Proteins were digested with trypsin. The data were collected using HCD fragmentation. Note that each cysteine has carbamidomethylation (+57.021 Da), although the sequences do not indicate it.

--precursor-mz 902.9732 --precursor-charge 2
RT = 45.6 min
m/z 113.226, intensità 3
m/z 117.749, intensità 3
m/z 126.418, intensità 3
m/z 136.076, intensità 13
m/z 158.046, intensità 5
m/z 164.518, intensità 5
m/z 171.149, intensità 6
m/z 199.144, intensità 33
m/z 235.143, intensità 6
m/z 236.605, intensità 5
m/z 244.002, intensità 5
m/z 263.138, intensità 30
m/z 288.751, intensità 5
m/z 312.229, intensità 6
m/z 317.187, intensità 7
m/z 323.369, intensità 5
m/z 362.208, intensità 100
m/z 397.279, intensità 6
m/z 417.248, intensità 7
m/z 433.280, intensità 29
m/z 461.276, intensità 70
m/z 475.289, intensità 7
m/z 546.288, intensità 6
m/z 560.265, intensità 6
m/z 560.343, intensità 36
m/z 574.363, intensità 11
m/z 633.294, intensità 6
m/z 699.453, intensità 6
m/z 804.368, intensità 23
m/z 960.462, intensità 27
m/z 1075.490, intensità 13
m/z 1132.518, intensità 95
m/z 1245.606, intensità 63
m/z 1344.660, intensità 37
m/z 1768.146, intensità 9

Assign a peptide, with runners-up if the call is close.
VVYVVIGDGVEEEQAAK (confidence 99%)

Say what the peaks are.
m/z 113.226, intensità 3 none
m/z 117.749, intensità 3 none
m/z 126.418, intensità 3 none
m/z 136.076, intensità 13 imm(Y)
m/z 158.046, intensità 5 none
m/z 164.518, intensità 5 none
m/z 171.149, intensità 6 a2
m/z 199.144, intensità 33 b2
m/z 235.143, intensità 6 VY-CO internal
m/z 236.605, intensità 5 none
m/z 244.002, intensità 5 none
m/z 263.138, intensità 30 VY internal
m/z 288.751, intensità 5 none
m/z 312.229, intensità 6 VVI internal
m/z 317.187, intensità 7 none
m/z 323.369, intensità 5 none
m/z 362.208, intensità 100 b3
m/z 397.279, intensità 6 none
m/z 417.248, intensità 7 y4
m/z 433.280, intensità 29 a4
m/z 461.276, intensità 70 b4
m/z 475.289, intensità 7 YVVI internal
m/z 546.288, intensità 6 y5
m/z 560.265, intensità 6 none
m/z 560.343, intensità 36 b5
m/z 574.363, intensità 11 none
m/z 633.294, intensità 6 none
m/z 699.453, intensità 6 none
m/z 804.368, intensità 23 y7
m/z 960.462, intensità 27 y9
m/z 1075.490, intensità 13 y10
m/z 1132.518, intensità 95 y11
m/z 1245.606, intensità 63 y12
m/z 1344.660, intensità 37 y13
m/z 1768.146, intensità 9 none

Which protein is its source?
Protein phosphatase EYA4 (EYA4, O95677), residues 596 to 612.